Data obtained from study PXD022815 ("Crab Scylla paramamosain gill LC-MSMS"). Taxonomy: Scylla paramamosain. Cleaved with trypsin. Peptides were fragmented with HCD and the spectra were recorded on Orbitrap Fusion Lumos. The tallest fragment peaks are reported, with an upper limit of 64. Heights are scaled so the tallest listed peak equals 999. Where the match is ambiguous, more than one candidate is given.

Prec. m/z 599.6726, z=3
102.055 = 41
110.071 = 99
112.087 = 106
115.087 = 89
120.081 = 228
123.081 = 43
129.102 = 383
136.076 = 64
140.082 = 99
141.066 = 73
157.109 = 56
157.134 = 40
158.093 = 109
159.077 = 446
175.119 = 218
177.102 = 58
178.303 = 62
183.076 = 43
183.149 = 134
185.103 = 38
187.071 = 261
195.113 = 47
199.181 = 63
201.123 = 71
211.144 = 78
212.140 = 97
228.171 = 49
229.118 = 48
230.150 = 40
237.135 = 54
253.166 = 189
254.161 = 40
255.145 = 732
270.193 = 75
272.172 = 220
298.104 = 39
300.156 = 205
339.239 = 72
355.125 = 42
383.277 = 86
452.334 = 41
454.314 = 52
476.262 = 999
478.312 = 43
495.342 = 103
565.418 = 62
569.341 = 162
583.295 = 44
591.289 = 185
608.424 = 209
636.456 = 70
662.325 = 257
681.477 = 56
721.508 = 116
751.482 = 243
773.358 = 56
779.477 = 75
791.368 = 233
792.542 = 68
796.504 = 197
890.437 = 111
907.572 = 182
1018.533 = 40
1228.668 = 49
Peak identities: [(175.119, "y1"), (272.172, "y2"), (476.262, "y4"), (591.289, "y5"), (662.325, "y6"), (791.368, "y7"), (890.437, "y8"), (1018.533, "y9"), (1228.668, "y11"), (187.071, "b2"), (300.156, "b3"), (569.341, "b5"), (779.477, "b7"), (907.572, "b8"), (157.109, "y1-H2O"), (158.093, "y1-NH3"), (254.161, "y2-H2O"), (255.145, "y2-NH3"), (773.358, "y7-H2O"), (159.077, "a2"), (751.482, "a7"), (183.149, "int PI-CO"), (201.123, "int VE-CO"), (211.144, "int PI"), (228.171, "int KV"), (229.118, "int VE"), (270.193, "int IR"), (339.239, "int PIK"), (383.277, "int LIR"), (454.314, "int ALIR"), (495.342, "int RPIK"), (102.055, "E immonium"), (112.087, "R-NH3 immonium"), (120.081, "F immonium")]
Possible sequences:
* DALIRPIKVEADGFPR - 99%
Elemental formula: C81H133N23O23 | Theoretical neutral mass: 1795.9945 Da | Mass error: +0.8 ppm | Share of listed intensity explained: 70% | Backbone bonds with an ion: 11 of 15 | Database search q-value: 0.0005 | Taxon: Scylla paramamosain | Precursor neutral mass: 1795.996 Da